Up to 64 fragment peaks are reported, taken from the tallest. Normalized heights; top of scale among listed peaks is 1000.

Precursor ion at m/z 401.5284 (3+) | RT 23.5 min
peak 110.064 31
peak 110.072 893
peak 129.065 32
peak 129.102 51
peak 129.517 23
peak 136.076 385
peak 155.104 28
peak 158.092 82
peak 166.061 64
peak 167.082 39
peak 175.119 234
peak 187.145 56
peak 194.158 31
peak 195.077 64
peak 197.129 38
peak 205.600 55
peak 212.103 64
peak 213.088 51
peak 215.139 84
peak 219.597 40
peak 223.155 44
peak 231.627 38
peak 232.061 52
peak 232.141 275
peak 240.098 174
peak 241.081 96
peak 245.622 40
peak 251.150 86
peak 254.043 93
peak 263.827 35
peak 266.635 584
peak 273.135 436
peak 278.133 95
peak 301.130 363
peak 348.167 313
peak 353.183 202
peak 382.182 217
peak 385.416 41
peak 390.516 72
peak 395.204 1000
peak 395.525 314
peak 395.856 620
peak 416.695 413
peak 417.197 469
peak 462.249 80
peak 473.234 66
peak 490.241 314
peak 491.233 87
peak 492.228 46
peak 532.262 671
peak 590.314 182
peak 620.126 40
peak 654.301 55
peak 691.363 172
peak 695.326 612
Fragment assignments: imm(H) = 110.072, imm(Y) = 136.076, y_1-NH3 = 158.092, y_1 = 175.119, internal IH-CO = 223.155, y_2 = 232.141, b_2-H2O = 240.098, b_2-NH3 = 241.081, b_4-H2O++ = 245.622, internal IH = 251.150, y_4++ = 266.635, internal HY-CO = 273.135, y_6+++ = 278.133, internal HY = 301.130, y_5++ = 348.167, b_3-H2O = 353.183, y_3 = 395.204, precursor-H2O+++ = 395.525, precursor-NH3+++ = 395.856, y_6++ = 416.695, y_7++ = 473.234, b_4-H2O = 490.241, y_4 = 532.262, y_5 = 695.326
Ranked matches:
  QEIHYHYGR [0.99]
PTMs: none | Elemental formula: C54H75N17O15 | Error: +0.4 ppm | Measured neutral mass: 1201.563 Da

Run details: Sample: Homo sapiens. The proteins had been digested by trypsin. Precursors were fragmented using HCD.